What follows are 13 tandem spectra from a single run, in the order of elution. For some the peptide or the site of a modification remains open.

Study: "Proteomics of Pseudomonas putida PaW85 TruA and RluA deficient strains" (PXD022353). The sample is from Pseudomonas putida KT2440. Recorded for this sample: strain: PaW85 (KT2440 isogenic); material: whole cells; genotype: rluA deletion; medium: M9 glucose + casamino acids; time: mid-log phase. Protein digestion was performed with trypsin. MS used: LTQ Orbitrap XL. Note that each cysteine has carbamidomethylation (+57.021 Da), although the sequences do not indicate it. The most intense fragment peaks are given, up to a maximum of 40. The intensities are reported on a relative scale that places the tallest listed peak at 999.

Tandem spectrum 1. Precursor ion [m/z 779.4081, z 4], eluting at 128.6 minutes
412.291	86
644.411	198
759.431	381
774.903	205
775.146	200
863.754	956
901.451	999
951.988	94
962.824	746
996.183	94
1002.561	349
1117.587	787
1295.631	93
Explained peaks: {"y6": 644.41, "y7": 759.43, "y10": 1002.56, "y11": 1117.59, "y18 2+": 951.99, "y25 3+": 863.75, "y26 3+": 901.45, "y28 3+": 962.82, "b4": 412.29, "precursor-NH3 4+": 774.90}
Possible sequences:
1) KVAIIGYGSQGHAQACNLKDSGVDVTVGLR via the M+1 peak 0.85
Backbone bonds with an ion: 8 of 29; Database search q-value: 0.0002

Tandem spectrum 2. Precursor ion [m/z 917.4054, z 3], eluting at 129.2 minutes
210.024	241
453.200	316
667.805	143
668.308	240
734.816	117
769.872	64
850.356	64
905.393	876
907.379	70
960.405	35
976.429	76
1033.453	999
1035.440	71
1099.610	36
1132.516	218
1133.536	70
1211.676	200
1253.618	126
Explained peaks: {"y8": 905.39, "y8 2+": 453.20, "y9": 976.43, "y10": 1033.45, "y11": 1132.52, "b9": 960.41, "b15-H2O 2+": 734.82}
Possible sequences:
1) NVGKMDAEDPDVGTGMVGAPACGDVMR via the M+1 peak 0.35
2) NVGKM(+15.99)NADDPDVGTGMVGAPACGDVMR 0.25
More than one peptide fits the precursor and some of the fragments.

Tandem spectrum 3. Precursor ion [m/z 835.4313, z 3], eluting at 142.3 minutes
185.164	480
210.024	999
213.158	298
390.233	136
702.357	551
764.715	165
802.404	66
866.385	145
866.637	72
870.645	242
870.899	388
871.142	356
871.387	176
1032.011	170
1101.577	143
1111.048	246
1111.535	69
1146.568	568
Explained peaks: {"y4": 390.23, "y14 2+": 702.36, "y20 2+": 1032.01, "y22 2+": 1111.05, "y23 2+": 1146.57, "y23 3+": 764.72, "y24 3+": 802.40, "b2": 213.16, "b11": 1101.58, "a2": 185.16}
Possible sequences:
1) VLASASTLDKDLRDGATGN(+0.98)IDAATK 0.50

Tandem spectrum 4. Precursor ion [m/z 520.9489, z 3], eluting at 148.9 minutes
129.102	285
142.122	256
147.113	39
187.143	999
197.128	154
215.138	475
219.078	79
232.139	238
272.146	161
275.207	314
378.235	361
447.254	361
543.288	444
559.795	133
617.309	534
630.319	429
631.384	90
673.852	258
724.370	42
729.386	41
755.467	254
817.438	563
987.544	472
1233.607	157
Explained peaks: {"y1": 147.11, "y2": 275.21, "y4": 447.25, "y8": 817.44, "y10": 987.54, "y11 2+": 559.80, "y12": 1233.61, "y12 2+": 617.31, "y13 2+": 673.85, "y14 2+": 724.37, "b2": 215.14, "y1-H2O": 129.10, "b2-H2O": 197.13, "a2": 187.14}
Possible sequences:
1) ITLN(+0.98)MGLGEAIGDKK 0.99
Backbone bonds with an ion: 9 of 14; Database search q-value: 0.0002

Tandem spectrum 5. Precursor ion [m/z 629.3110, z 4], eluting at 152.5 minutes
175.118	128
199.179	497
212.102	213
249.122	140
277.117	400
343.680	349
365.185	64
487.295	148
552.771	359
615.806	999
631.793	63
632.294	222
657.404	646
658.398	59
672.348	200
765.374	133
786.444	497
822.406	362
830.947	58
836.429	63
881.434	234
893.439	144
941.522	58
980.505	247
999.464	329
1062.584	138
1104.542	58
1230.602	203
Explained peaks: {"y3": 365.19, "y7": 765.37, "y8": 822.41, "y9": 893.44, "y11": 1104.54, "y11 2+": 552.77, "b11": 1062.58, "a2": 199.18}
Possible sequences:
1) LISGEHIGALAMSEPNAGSDVVSMK via the M+1 peak 0.75
2) LVTGEHIGALAMSEPNAGSDVVSMK via the M+1 peak 0.15
More than one peptide fits the precursor and some of the fragments.

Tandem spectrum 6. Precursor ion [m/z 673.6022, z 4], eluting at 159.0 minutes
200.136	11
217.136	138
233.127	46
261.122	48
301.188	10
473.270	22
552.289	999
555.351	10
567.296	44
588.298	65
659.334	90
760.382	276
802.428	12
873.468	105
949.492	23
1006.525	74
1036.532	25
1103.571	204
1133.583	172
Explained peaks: {"y3": 301.19, "y5": 473.27, "y6": 588.30, "y7": 659.33, "y8": 760.38, "y9": 873.47, "y10": 1036.53, "y11": 1133.58, "y11 2+": 567.30, "b2": 200.14, "b5": 555.35}
Possible sequences:
1) AKIELSSAQSTDVNLPYITADATGPK via the M+1 peak 0.90
Backbone bonds with an ion: 10 of 25; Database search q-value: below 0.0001

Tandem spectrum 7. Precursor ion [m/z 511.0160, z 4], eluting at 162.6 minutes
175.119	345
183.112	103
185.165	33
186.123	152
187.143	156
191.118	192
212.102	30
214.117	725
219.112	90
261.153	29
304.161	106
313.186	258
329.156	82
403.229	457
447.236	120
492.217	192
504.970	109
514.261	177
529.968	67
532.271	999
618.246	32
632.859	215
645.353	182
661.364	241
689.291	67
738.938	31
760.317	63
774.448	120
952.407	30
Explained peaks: {"y1": 175.12, "y2": 304.16, "y3": 403.23, "y4": 532.27, "y5": 645.35, "y7 2+": 447.24, "b2": 214.12, "b3": 313.19, "y4-H2O": 514.26, "a2": 186.12}
Possible sequences:
1) VNVIDTPGHVDFTIEVER via the M+1 peak 0.90
Backbone bonds with an ion: 8 of 17; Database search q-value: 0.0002

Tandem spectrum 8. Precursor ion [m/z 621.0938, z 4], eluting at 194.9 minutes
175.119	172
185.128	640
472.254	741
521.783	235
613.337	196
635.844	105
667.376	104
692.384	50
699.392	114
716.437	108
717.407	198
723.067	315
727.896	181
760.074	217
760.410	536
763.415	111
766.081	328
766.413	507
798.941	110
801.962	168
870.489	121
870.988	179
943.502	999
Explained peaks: {"y1": 175.12, "y6": 716.44, "y11 2+": 667.38, "y14 2+": 801.96, "y15 2+": 870.49, "y18 3+": 699.39, "y19 3+": 723.07, "y20 3+": 766.08, "b2": 185.13, "y20 3+ 13C": 766.41, "y15 2+ 13C": 870.99}
Possible sequences:
1) ALEAVEQHGIVFIDEIDKVAKR via the M+1 peak 0.90
Backbone bonds with an ion: 8 of 21; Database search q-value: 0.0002

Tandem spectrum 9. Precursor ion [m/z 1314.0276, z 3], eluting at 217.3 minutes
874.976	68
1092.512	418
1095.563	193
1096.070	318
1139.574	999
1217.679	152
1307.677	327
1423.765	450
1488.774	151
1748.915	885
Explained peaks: {"y11": 1139.57, "y17": 1748.92, "y23 2+": 1217.68, "y27 2+": 1423.77, "b10": 1092.51, "b20 2+": 1095.56, "precursor-NH3 3+": 1307.68, "b20 2+ 13C": 1096.07}
Possible sequences:
1) GTGLDVYEKEPLSDSPLFKLPNALTLPHIGSATAETR via the M+2 peak 0.60

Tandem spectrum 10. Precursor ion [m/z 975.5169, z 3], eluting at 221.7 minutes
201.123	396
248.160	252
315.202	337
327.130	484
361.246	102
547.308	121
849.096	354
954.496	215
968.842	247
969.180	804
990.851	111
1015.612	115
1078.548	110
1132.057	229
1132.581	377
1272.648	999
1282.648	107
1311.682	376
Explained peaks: {"y2": 248.16, "y3": 361.25, "y5": 547.31, "y9": 1015.61, "b22 2+": 1132.06, "b25-H2O 2+": 1272.65, "precursor-H2O 3+": 968.84, "precursor-NH3 3+": 969.18}
Possible sequences:
1) CGTGGALKDGVIEIQGDHVELLIGELTK via the M+2 peak 0.55

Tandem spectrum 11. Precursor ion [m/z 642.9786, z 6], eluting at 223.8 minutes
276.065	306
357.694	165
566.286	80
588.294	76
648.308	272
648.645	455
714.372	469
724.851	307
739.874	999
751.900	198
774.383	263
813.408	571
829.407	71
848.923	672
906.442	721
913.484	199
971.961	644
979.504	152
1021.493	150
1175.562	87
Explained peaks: {"y15 2+": 739.87, "y16 2+": 813.41, "y17 2+": 848.92, "y17 3+": 566.29, "y18 2+": 906.44, "y19 2+": 971.96, "y19 3+": 648.31, "y20 2+": 1021.49, "b11": 1175.56, "b11 2+": 588.29, "b13 2+": 724.85, "int CD": 276.07, "y19 3+ 13C": 648.65}
Possible sequences:
1) NADELAQKYAALCDVFVMDAFGTAHRAEGSTHGVAK via the M+2 peak 0.60

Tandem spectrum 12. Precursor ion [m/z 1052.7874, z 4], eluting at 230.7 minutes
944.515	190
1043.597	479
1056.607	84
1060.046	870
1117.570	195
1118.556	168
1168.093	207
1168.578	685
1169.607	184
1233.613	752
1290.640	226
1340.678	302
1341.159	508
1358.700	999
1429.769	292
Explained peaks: {"y9": 1056.61, "y19 2+": 1060.05, "y20 2+": 1117.57, "y21 2+": 1168.09, "y22 2+": 1233.61, "y24 2+": 1340.68, "b8": 944.52, "b9": 1043.60, "b12": 1358.70}
Possible sequences:
1) EEGFRVILVNSNPATIMTDPAMADATYIEPIKWQSVAK via the M+2 peak 0.60

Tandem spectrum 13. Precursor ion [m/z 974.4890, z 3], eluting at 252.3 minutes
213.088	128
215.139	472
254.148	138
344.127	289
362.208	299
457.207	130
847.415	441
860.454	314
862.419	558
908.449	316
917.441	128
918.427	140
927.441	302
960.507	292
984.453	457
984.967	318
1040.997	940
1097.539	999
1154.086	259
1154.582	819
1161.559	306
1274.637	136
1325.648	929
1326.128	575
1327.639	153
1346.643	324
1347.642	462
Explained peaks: {"y7": 860.45, "y10": 1161.56, "y11": 1274.64, "y15 2+": 862.42, "y17 2+": 984.45, "y18 2+": 1041.00, "y19 2+": 1097.54, "y20 2+": 1154.09, "y23 2+": 1325.65, "y16-NH3 2+": 918.43, "b3-H2O": 254.15, "int PD": 213.09, "int PDM": 344.13, "int PDML": 457.21}
Possible sequences:
1) LSAPDMLLLDEPTNHLDADSVAWLER 0.90
Backbone bonds with an ion: 9 of 25; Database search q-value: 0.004